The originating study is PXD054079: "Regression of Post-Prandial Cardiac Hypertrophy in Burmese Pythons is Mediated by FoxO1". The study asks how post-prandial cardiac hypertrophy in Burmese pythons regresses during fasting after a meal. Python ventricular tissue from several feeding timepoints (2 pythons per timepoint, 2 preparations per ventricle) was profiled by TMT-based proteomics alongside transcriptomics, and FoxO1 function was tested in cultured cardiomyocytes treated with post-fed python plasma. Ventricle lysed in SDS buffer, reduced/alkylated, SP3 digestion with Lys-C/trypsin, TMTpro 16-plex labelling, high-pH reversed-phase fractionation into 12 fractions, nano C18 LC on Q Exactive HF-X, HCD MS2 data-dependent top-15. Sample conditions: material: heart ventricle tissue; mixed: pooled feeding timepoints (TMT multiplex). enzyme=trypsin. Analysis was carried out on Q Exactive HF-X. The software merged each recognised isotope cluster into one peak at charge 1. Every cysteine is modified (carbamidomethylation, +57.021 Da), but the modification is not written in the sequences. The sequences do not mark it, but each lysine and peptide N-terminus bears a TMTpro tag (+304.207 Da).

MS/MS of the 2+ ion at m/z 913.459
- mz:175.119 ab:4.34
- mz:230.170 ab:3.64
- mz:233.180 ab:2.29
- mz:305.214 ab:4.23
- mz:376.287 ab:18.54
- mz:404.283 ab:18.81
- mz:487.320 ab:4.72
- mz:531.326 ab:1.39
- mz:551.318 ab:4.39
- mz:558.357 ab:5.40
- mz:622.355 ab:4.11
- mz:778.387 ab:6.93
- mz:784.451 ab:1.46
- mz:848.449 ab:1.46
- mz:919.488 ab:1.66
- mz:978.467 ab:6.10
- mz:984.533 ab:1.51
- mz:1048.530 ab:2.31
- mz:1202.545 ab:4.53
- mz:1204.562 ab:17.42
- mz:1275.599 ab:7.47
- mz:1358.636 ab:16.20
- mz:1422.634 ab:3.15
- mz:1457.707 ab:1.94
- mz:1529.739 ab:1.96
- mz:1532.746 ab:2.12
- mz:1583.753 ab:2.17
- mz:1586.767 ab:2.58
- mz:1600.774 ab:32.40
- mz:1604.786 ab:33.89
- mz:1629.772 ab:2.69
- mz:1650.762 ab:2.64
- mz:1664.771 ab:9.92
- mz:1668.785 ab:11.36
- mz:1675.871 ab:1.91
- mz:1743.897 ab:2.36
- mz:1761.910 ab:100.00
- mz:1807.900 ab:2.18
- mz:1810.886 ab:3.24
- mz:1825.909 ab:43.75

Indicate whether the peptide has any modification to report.
Yes (oxidation on M2).

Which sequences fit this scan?
VM(+15.99)APEAESCGLVSR 99%

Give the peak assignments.
175.119: y1
305.214: cleaved tag
376.287: a1
404.283: b1
487.320: b2-CH4SO
531.326: y5
551.318: b2
558.357: b3-CH4SO
622.355: b3
778.387: y7
784.451: b5-CH4SO
848.449: b5
919.488: b6
978.467: y9
984.533: b7-CH4SO
1048.530: b7
1204.562: y11
1275.599: y12
1358.636: y13-CH4SO
1422.634: y13
1825.909: p

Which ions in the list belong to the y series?
y1, y5, y7, y9, y11, y12 and y13.

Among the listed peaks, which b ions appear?
b1, b2, b3, b5, b6 and b7.